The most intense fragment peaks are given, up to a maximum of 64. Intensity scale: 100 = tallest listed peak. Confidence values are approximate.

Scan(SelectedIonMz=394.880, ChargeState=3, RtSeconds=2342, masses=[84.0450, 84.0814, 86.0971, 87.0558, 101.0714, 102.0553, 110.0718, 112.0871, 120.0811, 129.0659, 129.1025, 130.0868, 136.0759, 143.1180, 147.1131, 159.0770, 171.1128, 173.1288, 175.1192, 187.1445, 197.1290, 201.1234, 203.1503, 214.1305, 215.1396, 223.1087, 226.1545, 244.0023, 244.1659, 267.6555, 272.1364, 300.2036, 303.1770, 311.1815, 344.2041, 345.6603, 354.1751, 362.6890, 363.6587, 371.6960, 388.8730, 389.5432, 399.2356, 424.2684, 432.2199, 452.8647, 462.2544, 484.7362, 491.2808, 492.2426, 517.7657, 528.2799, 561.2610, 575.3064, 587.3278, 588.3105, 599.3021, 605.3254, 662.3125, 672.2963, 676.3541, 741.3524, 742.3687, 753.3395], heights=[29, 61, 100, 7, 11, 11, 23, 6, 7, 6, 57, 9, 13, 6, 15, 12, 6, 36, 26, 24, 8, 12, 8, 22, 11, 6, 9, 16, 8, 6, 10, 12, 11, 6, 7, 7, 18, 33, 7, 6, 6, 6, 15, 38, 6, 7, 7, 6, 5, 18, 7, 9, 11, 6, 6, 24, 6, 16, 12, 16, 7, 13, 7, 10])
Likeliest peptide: RGPLPTEEQR
Confidence: confident
Mods: none; Calculated mass: 1181.6153 Da; Backbone bonds with an ion: 8 of 9; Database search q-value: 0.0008; Protein: Plectin (PLEC, Q15149); Location: 129-138
Fragment annotation: 175.12 (y1), 303.18 (y2), 432.22 (y3), 561.26 (y4), 662.31 (y5), 214.13 (b2), 311.18 (b3), 424.27 (b4), 741.35 (y6-H2O), 388.87 (prec-H2O³⁺), 84.05 (imm E-H2O), 86.10 (imm L/I), 101.07 (imm Q), 102.06 (imm E), 112.09 (imm R-NH3)

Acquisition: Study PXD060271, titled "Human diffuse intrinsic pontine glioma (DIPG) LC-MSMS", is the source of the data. The specimen is from Homo sapiens. Conditions of this sample: material: cells; extract: anti-Flag immunoprecipitation. Digestion: trypsin. Mass spectrometer Q Exactive HF, fragmentation HCD.